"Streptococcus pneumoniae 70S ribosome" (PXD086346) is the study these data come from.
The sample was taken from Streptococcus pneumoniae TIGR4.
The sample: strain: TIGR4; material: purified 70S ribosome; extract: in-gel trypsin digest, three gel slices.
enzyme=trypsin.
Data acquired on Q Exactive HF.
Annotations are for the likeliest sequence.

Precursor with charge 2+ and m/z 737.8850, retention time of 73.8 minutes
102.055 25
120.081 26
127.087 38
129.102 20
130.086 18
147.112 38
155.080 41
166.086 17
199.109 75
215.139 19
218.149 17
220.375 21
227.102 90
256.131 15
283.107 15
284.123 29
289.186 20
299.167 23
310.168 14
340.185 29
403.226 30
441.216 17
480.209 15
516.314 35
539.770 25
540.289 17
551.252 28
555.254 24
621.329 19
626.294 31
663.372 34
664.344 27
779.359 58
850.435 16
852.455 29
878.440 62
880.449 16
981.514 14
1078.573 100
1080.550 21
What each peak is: 147.112 [y1 +K]; 441.216 [y3 +MY]; 555.254 [y4 +N]; 626.294 [y5 +A]; 852.455 [y7 +IL]; 981.514 [y8 +E]; 1078.573 [y9 +P]; 129.102 [y1-H2O]; 130.086 [y1-NH3]; 284.123 [internal GPE]; 299.167 [internal LAN]; 340.185 [internal PEI]; 102.055 [E immonium]
Best candidate: IGPEPEILANMYK
Assignment confidence: 80%
Other possibilities: LGPEPEILANMYK, 15%
Observed mass: 1473.755 Da